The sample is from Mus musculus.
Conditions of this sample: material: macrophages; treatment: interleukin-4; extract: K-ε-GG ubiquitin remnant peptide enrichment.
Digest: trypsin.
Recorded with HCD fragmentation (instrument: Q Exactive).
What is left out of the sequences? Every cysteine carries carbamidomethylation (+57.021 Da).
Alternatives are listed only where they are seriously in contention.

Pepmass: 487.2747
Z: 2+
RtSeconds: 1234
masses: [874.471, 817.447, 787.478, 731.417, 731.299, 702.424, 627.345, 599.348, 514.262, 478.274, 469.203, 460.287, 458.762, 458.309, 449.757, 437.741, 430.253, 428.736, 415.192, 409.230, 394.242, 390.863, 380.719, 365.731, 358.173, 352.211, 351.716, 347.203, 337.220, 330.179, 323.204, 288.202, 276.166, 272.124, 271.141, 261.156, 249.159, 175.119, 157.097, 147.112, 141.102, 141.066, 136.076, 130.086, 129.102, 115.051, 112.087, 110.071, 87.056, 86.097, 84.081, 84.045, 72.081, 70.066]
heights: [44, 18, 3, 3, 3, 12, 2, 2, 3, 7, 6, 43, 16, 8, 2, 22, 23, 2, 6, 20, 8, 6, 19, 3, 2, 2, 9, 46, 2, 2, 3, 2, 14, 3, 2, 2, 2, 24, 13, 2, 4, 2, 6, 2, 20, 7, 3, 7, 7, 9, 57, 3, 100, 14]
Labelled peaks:
ion	m/z
y1 +R	175.119
y2 +T	276.166
y3 +A	347.203
y4 +I	460.287
y5 +K(gg)	702.424
y5 2+	351.716
y6 +D	817.447
y6 2+	409.230
y7 +G	874.471
y7 2+	437.741
b2 +VG	157.097
b3 +D	272.124
b4 +K(gg)	514.262
b5 +I	627.345
y3-NH3	330.179
y7-H2O 2+	428.736
a2	129.102
a5	599.348
p-H2O 2+	478.274
internal DK(gg)	358.173
internal GDK(gg)	415.192
V immonium	72.081
L/I immonium	86.097
R-NH3 immonium	112.087
ID: VGDK(gg)IATR
Confidence in the match: secure, 99%
Not ruled out: none
Mods: a diglycine remnant of ubiquitin on K4
Chemical formula: C40H72N14O14
Precursor mass error: -0.4 ppm
Matched intensity: 65%
Backbone bonds with an ion: 7 of 7
Species: Mus musculus
Neutral mass: 972.535 Da
Residues whose order the peaks leave open: none